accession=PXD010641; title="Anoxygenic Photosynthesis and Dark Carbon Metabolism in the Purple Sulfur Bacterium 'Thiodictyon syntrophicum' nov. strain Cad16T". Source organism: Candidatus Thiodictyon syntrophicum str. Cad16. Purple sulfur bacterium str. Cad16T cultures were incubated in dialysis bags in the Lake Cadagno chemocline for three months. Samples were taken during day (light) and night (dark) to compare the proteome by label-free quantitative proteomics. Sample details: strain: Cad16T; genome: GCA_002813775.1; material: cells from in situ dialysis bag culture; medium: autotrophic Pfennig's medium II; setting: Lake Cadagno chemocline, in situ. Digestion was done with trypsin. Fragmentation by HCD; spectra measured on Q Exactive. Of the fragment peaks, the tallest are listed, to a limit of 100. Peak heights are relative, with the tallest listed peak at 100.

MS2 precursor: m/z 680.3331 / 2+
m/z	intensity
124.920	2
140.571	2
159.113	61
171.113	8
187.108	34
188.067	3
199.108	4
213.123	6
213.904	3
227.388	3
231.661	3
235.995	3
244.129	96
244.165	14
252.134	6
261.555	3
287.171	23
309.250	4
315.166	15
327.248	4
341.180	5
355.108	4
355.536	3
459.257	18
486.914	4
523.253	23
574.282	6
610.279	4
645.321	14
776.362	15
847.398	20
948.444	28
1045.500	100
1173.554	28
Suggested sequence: SVGAPTAMADTNPK - confident
PTMs: none
Formula: C56H94N16O21S
Calculated mass: 1358.6500 Da
Cleavages seen: 10 of 13
Source protein: Peptidyl-prolyl cis-trans isomerase (THSYN_07305, A0A2K8U5B8)
Protein's organism: Candidatus Thiodictyon
Observed mass: 1358.652 Da
Peptide ends: one end was not made by the enzyme
Order not fixed by the main ion series: S1-V2, T11-N12, P13-K14
Ion assignments:
1045.500: y10
244.129: b3
159.113: a2
187.108: b2
948.444: y9
1173.554: y12
287.171: a4
523.253: y10 2+
847.398: y8
459.257: y4
776.362: y7
315.166: b4
645.321: y6
244.165: y2
171.113: int PT-CO
574.282: y5
341.180: y3-NH3
199.108: int PT